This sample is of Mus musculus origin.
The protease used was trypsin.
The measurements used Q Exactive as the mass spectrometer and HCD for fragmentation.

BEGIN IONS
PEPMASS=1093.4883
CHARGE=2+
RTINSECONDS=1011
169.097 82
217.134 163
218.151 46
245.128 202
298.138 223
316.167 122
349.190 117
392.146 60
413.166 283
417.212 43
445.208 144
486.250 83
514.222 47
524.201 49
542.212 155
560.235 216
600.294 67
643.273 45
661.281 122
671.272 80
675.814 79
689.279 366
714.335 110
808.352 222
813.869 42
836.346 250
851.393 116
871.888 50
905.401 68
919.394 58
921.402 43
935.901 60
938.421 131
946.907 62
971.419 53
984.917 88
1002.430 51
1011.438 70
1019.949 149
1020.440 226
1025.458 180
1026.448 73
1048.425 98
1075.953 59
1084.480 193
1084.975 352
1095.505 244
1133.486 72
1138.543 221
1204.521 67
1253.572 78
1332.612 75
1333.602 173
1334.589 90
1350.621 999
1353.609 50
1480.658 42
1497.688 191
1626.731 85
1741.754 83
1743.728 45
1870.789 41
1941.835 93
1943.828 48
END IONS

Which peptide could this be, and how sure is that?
{"FPAEDEFPDLSSHNNHMAK": 0.99}

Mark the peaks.
1350.621 (y12+), 689.279 (b6+), 1084.975 (precursor-NH3++), 413.166 (internal PAED), 836.346 (b7+), 1020.440 (b18++), 298.138 (internal PAE), 808.352 (a7+), 1138.543 (y10+), 560.235 (b5+), 245.128 (b2+), 1084.480 (precursor-H2O++), 1497.688 (y13+), 1025.458 (y9+), 1333.602 (y12-NH3+), 217.134 (a2+), 542.212 (internal PAEDE), 1019.949 (y18++), 445.208 (b4+), 938.421 (y8+), 661.281 (a6+), 316.167 (b3+), 349.190 (y3+), 851.393 (y7+), 714.335 (y6+), 1048.425 (b9+), 1941.835 (y17+), 984.917 (b17++), 1626.731 (y14+), 486.250 (y4+), 1741.754 (y15+), 169.097 (internal PA), 671.272 (b6-H2O+), 675.814 (y12++), 1253.572 (y11+), 1332.612 (y12-H2O+), 600.294 (y5+), 392.146 (internal DEF), 935.901 (y16++), 919.394 (b16++), 971.419 (y17++), 218.151 (y2+), 417.212 (a4+), 921.402 (y8-NH3+), 1480.658 (y13-NH3+), 813.869 (y14++), 1870.789 (y16+)

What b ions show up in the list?
b2, b3, b4, b5, b6, b7, b9, b16, b17 and b18.